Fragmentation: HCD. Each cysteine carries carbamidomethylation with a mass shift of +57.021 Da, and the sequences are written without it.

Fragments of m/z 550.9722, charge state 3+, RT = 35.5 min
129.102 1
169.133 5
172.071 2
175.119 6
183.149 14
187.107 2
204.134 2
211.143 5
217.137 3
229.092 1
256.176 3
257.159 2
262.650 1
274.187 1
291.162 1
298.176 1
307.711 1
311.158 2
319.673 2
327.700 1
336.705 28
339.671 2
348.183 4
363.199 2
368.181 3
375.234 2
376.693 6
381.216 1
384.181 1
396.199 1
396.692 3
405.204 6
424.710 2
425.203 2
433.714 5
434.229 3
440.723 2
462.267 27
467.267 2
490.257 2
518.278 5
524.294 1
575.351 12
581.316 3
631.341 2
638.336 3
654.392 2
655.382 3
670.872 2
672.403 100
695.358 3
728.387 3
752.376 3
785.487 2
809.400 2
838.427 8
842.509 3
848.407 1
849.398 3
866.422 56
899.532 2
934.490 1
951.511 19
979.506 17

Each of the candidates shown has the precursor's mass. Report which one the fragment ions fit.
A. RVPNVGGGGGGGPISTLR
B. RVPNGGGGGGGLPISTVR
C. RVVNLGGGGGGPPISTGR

Candidate B. Tally of matched b and y ions: 3 for A, 28 for B and 2 for C.

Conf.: 0.99
Marked peaks:
| m/z | ion |
|---|---|
| 175.119 | y1 |
| 274.187 | y2 |
| 375.234 | y3 |
| 462.267 | y4 |
| 575.351 | y5 |
| 672.403 | y6 |
| 336.705 | y6 2+ |
| 785.487 | y7 |
| 842.509 | y8 |
| 899.532 | y9 |
| 256.176 | b2 |
| 467.267 | b4 |
| 524.294 | b5 |
| 262.650 | b5 2+ |
| 581.316 | b6 |
| 291.162 | b6 2+ |
| 638.336 | b7 |
| 319.673 | b7 2+ |
| 695.358 | b8 |
| 348.183 | b8 2+ |
| 752.376 | b9 |
| 376.693 | b9 2+ |
| 809.400 | b10 |
| 405.204 | b10 2+ |
| 866.422 | b11 |
| 433.714 | b11 2+ |
| 979.506 | b12 |
| 490.257 | b12 2+ |
| 257.159 | y2-NH3 |
| 654.392 | y6-H2O |
| 655.382 | y6-NH3 |
| 327.700 | y6-H2O 2+ |
| 311.158 | b7-NH3 2+ |
| 339.671 | b8-NH3 2+ |
| 368.181 | b9-NH3 2+ |
| 396.199 | b10-H2O 2+ |
| 396.692 | b10-NH3 2+ |
| 848.407 | b11-H2O |
| 849.398 | b11-NH3 |
| 424.710 | b11-H2O 2+ |
| 425.203 | b11-NH3 2+ |
| 838.427 | a11 |
| 951.511 | a12 |
| 172.071 | NG internal |
| 183.149 | LP-CO internal |
| 211.143 | LP internal |
| 229.092 | NGG internal |
| 298.176 | PIS internal |